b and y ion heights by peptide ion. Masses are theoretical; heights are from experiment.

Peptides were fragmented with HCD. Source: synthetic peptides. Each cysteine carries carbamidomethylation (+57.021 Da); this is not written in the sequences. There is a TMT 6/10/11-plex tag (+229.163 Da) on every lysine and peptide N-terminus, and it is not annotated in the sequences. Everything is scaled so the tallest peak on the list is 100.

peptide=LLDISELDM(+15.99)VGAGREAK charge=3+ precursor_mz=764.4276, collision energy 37
m/z 343.254 (I 67) b1
m/z 366.732 (I 3) y4²⁺
m/z 376.276 (I 37) y1
m/z 395.243 (I 3) y5²⁺
m/z 430.761 (I 8) y6²⁺
m/z 447.313 (I 20) y2
m/z 456.338 (I 32) b2
m/z 459.272 (I 9) y7²⁺
m/z 508.806 (I 12) y8²⁺
m/z 571.365 (I 100) b3
m/z 576.355 (I 16) y3
m/z 582.324 (I 41) y9²⁺
m/z 684.449 (I 28) b4
m/z 696.379 (I 7) y11²⁺
m/z 771.481 (I 13) b5
m/z 804.417 (I 7) y13²⁺
m/z 860.959 (I 13) y14²⁺
m/z 900.524 (I 51) b6
m/z 917.537 (I 11) y7
m/z 1013.608 (I 9) b7
m/z 1128.635 (I 39) b8

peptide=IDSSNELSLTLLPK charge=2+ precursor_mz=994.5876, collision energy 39
m/z 343.254 (I 10) b1
m/z 376.276 (I 13) y1
m/z 458.281 (I 23) b2
m/z 473.328 (I 100) y2
m/z 545.313 (I 4) b3
m/z 586.413 (I 10) y3
m/z 632.345 (I 4) b4
m/z 699.497 (I 3) y4
m/z 746.388 (I 5) b5
m/z 800.544 (I 3) y5
m/z 875.431 (I 14) b6
m/z 913.628 (I 1) y6
m/z 988.515 (I 8) b7
m/z 1000.660 (I 2) y7
m/z 1075.547 (I 7) b8
m/z 1188.631 (I 3) b9
m/z 1289.679 (I 4) b10
m/z 1402.763 (I 1) b11
m/z 1515.847 (I 1) b12

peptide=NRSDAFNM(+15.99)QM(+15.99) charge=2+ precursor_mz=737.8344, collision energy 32
m/z 166.053 (I 24) y1
m/z 294.112 (I 15) y2
m/z 344.213 (I 4) b1
m/z 441.147 (I 7) y3
m/z 460.743 (I 6) b6²⁺
m/z 500.314 (I 7) b2
m/z 517.764 (I 53) b7²⁺
m/z 555.190 (I 7) y4
m/z 591.282 (I 45) b8²⁺
m/z 655.311 (I 72) b9²⁺
m/z 702.259 (I 5) y5
m/z 702.373 (I 100) b4
m/z 773.296 (I 6) y6
m/z 920.479 (I 32) b6
m/z 1034.522 (I 58) b7
m/z 1181.557 (I 22) b8
m/z 1309.616 (I 11) b9

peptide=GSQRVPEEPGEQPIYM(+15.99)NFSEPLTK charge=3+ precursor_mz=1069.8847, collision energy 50
m/z 287.192 (I 27) b1
m/z 329.695 (I 34) b4²⁺
m/z 374.224 (I 39) b2
m/z 376.276 (I 100) y1
m/z 379.230 (I 4) b5²⁺
m/z 427.756 (I 2) b6²⁺
m/z 477.323 (I 100) y2
m/z 492.277 (I 27) b7²⁺
m/z 502.282 (I 46) b3
m/z 556.799 (I 32) b8²⁺
m/z 590.407 (I 27) y3
m/z 605.325 (I 9) b9²⁺
m/z 633.836 (I 20) b10²⁺
m/z 658.383 (I 55) b4
m/z 687.460 (I 100) y4
m/z 698.357 (I 36) b11²⁺
m/z 757.452 (I 12) b5
m/z 762.386 (I 23) b12²⁺
m/z 810.913 (I 4) b13²⁺
m/z 816.503 (I 7) y5
m/z 854.505 (I 2) b6
m/z 903.535 (I 7) y6
m/z 983.547 (I 30) b7
m/z 1050.603 (I 4) y7
m/z 1112.590 (I 29) b8
m/z 1266.664 (I 7) b10
m/z 1395.707 (I 16) b11
m/z 1523.765 (I 4) b12

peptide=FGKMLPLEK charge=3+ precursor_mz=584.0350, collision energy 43
m/z 358.231 (I 4) y4²⁺
m/z 376.276 (I 60) y1
m/z 377.239 (I 15) b1
m/z 396.263 (I 44) b3²⁺
m/z 434.260 (I 9) b2
m/z 461.783 (I 84) b4²⁺
m/z 505.318 (I 46) y2
m/z 518.325 (I 63) b5²⁺
m/z 566.851 (I 6) b6²⁺
m/z 618.402 (I 21) y3
m/z 623.393 (I 10) b7²⁺
m/z 658.922 (I 2) y7²⁺
m/z 687.433 (I 10) y8²⁺
m/z 687.915 (I 15) b8²⁺
m/z 715.455 (I 100) y4
m/z 791.518 (I 12) b3
m/z 828.539 (I 12) y5
m/z 922.558 (I 11) b4
m/z 959.580 (I 6) y6
m/z 1035.643 (I 6) b5
m/z 1374.822 (I 1) b8

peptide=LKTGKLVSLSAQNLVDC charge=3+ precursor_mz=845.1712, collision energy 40
m/z 179.048 (I 89) y1
m/z 294.075 (I 85) y2
m/z 343.254 (I 14) b1
m/z 393.144 (I 8) y3
m/z 401.284 (I 3) b3²⁺
m/z 608.423 (I 32) b5²⁺
m/z 664.965 (I 51) b6²⁺
m/z 700.512 (I 27) b2
m/z 714.499 (I 76) b7²⁺
m/z 758.016 (I 88) b8²⁺
m/z 801.560 (I 10) b3
m/z 814.558 (I 59) b9²⁺
m/z 858.074 (I 100) b10²⁺
m/z 858.581 (I 49) b4
m/z 893.592 (I 54) b11²⁺
m/z 957.621 (I 58) b12²⁺
m/z 1014.643 (I 86) b13²⁺
m/z 1071.185 (I 6) b14²⁺
m/z 1427.992 (I 4) b7

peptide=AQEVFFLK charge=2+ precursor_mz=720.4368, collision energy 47
m/z 301.207 (I 62) b1
m/z 376.276 (I 48) y1
m/z 429.266 (I 58) b2
m/z 489.360 (I 20) y2
m/z 558.308 (I 100) b3
m/z 636.428 (I 11) y3
m/z 657.377 (I 35) b4
m/z 783.497 (I 7) y4
m/z 804.445 (I 16) b5
m/z 882.565 (I 2) y5
m/z 951.514 (I 4) b6

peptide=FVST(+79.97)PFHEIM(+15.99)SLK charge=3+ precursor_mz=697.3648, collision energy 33
m/z 376.276 (I 79) y1
m/z 377.239 (I 14) b1
m/z 476.307 (I 23) b2
m/z 489.360 (I 35) y2
m/z 551.810 (I 72) y7²⁺
m/z 563.270 (I 41) b7²⁺
m/z 576.392 (I 65) y3
m/z 627.792 (I 77) b8²⁺
m/z 673.871 (I 100) y9²⁺
m/z 684.334 (I 27) b9²⁺
m/z 723.427 (I 71) y4
m/z 757.851 (I 14) b10²⁺
m/z 836.511 (I 41) y5
m/z 965.554 (I 31) y6
m/z 988.474 (I 24) b6

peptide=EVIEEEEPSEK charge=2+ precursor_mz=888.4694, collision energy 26
m/z 359.213 (I 36) b1
m/z 376.276 (I 31) y1
m/z 458.281 (I 39) b2
m/z 505.318 (I 4) y2
m/z 571.365 (I 39) b3
m/z 592.350 (I 3) y3
m/z 689.403 (I 100) y4
m/z 700.408 (I 32) b4
m/z 818.446 (I 29) y5
m/z 829.450 (I 29) b5
m/z 947.488 (I 26) y6
m/z 958.493 (I 34) b6
m/z 1076.531 (I 27) y7
m/z 1087.536 (I 75) b7
m/z 1184.588 (I 1) b8
m/z 1205.573 (I 34) y8
m/z 1271.620 (I 3) b9
m/z 1318.658 (I 28) y9
m/z 1400.663 (I 15) b10
m/z 1417.726 (I 19) y10

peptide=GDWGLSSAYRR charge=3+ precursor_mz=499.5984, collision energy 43
m/z 166.114 (I 1) y2²⁺
m/z 175.119 (I 71) y1
m/z 247.645 (I 2) y3²⁺
m/z 283.164 (I 4) y4²⁺
m/z 287.192 (I 7) b1
m/z 326.680 (I 6) y5²⁺
m/z 331.220 (I 2) y2
m/z 370.196 (I 8) y6²⁺
m/z 402.219 (I 77) b2
m/z 426.738 (I 3) y7²⁺
m/z 455.249 (I 7) y8²⁺
m/z 494.283 (I 4) y3
m/z 548.288 (I 44) y9²⁺
m/z 588.298 (I 22) b3
m/z 605.802 (I 1) y10²⁺
m/z 645.319 (I 100) b4
m/z 652.353 (I 6) y5
m/z 661.838 (I 3) b10²⁺
m/z 739.385 (I 8) y6
m/z 758.403 (I 8) b5
m/z 845.435 (I 2) b6
m/z 909.490 (I 2) y8
m/z 932.468 (I 1) b7
m/z 1003.505 (I 1) b8

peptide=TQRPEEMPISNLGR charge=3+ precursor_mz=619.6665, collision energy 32
m/z 175.119 (I 42) y1
m/z 232.140 (I 5) y2
m/z 308.192 (I 45) b3²⁺
m/z 331.218 (I 7) b1
m/z 345.224 (I 4) y3
m/z 356.719 (I 2) b4²⁺
m/z 378.722 (I 28) y7²⁺
m/z 421.240 (I 31) b5²⁺
m/z 459.276 (I 12) b2
m/z 485.761 (I 53) b6²⁺
m/z 546.299 (I 33) y5
m/z 551.282 (I 49) b7²⁺
m/z 599.808 (I 14) b8²⁺
m/z 656.350 (I 36) b9²⁺
m/z 659.383 (I 14) y6
m/z 699.866 (I 31) b10²⁺
m/z 756.436 (I 100) y7
m/z 756.888 (I 74) b11²⁺
m/z 763.891 (I 6) y13²⁺
m/z 813.430 (I 18) b12²⁺
m/z 841.940 (I 39) b13²⁺
m/z 887.477 (I 32) y8
m/z 970.516 (I 4) b6
m/z 1016.519 (I 16) y9
m/z 1101.556 (I 5) b7
m/z 1145.562 (I 2) y10
m/z 1242.615 (I 25) y11

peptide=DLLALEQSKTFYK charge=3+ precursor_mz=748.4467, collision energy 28
m/z 345.197 (I 40) b1
m/z 376.276 (I 100) y1
m/z 458.281 (I 40) b2
m/z 539.339 (I 40) y2
m/z 571.365 (I 40) b3
m/z 616.376 (I 20) y6²⁺
m/z 642.402 (I 40) b4
m/z 680.405 (I 100) y7²⁺
m/z 728.942 (I 100) b9²⁺
m/z 779.466 (I 40) b10²⁺
m/z 787.455 (I 40) y4
m/z 801.469 (I 40) y9²⁺
m/z 836.987 (I 60) y10²⁺
m/z 853.000 (I 60) b11²⁺
m/z 884.529 (I 60) b6
m/z 893.529 (I 40) y11²⁺
m/z 934.532 (I 40) b12²⁺
m/z 950.071 (I 60) y12²⁺